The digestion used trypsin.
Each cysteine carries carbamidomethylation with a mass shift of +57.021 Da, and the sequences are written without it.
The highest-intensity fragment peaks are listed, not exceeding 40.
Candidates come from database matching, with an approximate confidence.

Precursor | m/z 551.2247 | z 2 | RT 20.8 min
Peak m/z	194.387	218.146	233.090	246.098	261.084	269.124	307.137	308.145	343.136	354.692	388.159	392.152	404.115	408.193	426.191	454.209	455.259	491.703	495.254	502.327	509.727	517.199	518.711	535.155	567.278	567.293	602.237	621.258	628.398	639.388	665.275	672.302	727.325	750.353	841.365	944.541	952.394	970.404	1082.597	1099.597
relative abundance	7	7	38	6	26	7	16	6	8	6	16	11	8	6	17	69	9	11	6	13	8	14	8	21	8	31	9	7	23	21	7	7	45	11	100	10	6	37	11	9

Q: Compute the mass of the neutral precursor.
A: 1100.435 Da, the result of (m/z minus 1.00728) times 2.

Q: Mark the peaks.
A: y(3) +FCK at 454.209; y(4) +I at 567.293; y(5) +C at 727.325; y(6) +N at 841.365; y(7) +E at 970.404; b(4) at 535.155; y(7)-H2O at 952.394; internal NCI at 388.159

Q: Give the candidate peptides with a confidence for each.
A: MENCIFCK [0.99]

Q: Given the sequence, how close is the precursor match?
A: The theoretical value, m/z 551.2299, yields a relative error of -9.5 ppm.

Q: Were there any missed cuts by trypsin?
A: No, none.

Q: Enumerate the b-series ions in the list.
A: b4.

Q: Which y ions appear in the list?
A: y3, y4, y5, y6 and y7.